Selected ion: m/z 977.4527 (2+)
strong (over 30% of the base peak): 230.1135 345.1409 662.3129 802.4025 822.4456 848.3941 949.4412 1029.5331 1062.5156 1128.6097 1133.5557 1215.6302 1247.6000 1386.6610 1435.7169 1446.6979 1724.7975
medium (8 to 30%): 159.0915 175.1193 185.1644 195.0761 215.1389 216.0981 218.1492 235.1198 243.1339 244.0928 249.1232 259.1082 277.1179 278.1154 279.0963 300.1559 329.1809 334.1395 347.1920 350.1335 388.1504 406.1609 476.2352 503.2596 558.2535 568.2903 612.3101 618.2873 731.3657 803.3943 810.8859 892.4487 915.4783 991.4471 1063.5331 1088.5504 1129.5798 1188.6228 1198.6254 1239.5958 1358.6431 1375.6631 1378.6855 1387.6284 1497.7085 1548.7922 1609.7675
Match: TQDYAQNALTWWEEAK (very strong, 99%)
Error: +0.2 ppm
Matched intensity: 39%
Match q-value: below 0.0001
From protein: Flagellar hook-associated protein 1 (flgK, O67578)
Position in protein: 333-348
Matched peaks: 345.1409 (b3); 949.4412 (y7); 230.1135 (b2); 1446.6979 (y12); 662.3129 (y5); 848.3941 (y6); 1247.6000 (y10); 1062.5156 (y8); 1133.5557 (y9); 1724.7975 (y14); 1375.6631 (y11); 1358.6431 (y11-17); 476.2352 (y4); 1609.7675 (y13); 350.1335 (int. DYA); 159.0915 (imm(W)); 329.1809 (y3-18); 347.1920 (y3); 218.1492 (y2)

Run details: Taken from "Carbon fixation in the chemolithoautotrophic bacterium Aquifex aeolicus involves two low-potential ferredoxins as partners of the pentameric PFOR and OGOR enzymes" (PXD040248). Source species: Aquifex aeolicus. Sample conditions: strain: VF5; material: cells; medium: SME mineral medium with thiosulfate under H2/CO2; time: late exponential phase; extract: total protein extract (5% SDS), S-Trap digestion. Proteolysis was carried out with trypsin. The instrument in this experiment was Q Exactive; ions were fragmented by HCD.